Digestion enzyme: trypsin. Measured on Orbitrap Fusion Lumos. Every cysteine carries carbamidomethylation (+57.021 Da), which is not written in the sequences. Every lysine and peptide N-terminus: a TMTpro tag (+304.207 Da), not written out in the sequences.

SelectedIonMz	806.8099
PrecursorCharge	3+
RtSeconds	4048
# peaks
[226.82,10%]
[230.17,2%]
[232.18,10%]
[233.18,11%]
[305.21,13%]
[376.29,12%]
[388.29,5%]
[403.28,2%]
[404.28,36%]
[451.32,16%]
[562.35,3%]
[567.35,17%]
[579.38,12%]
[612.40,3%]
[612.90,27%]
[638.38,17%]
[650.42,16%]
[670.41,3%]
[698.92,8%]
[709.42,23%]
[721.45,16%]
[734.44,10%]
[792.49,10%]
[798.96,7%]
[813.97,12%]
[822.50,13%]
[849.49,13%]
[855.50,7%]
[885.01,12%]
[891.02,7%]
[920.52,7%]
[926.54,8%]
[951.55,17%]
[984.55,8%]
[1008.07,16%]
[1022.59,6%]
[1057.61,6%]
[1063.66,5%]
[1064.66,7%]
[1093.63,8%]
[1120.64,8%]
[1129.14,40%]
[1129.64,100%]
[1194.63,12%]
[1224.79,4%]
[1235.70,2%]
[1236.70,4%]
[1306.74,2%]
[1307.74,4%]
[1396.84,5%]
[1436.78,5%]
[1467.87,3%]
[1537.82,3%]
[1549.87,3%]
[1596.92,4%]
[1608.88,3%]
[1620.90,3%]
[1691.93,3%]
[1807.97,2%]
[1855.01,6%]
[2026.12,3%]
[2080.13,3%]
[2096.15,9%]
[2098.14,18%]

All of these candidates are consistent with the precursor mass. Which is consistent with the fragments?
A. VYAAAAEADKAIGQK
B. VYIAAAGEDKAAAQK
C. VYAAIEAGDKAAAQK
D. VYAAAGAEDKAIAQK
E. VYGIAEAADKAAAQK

Selected: C, VYAAIEAGDKAAAQK. b and y ions that find a matching peak: 12 for A, 21 for B, 31 for C, 14 for D and 18 for E.

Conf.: 99%
Matched peaks:
b1 404.28
y6^2+ 612.90
b4 709.42
b2 567.35
b3 638.38
b6 951.55
y4 721.45
y14^2+ 1008.07
y1 451.32
y3 650.42
b11^2+ 849.49
b5 822.50
whole tag 305.21
b12^2+ 885.01
b9 1194.63
b10^2+ 813.97
a1 376.29
y2 579.38
y5 792.49
y9^2+ 734.44
y13^2+ 926.54
y8^2+ 698.92
b14^2+ 984.55
b13^2+ 920.52
y10^2+ 798.96
y12^2+ 891.02
y11^2+ 855.50
b7 1022.59
y8 1396.84
y10 1596.92
y6 1224.79
y9 1467.87
y7^2+ 670.41
y2-17 562.35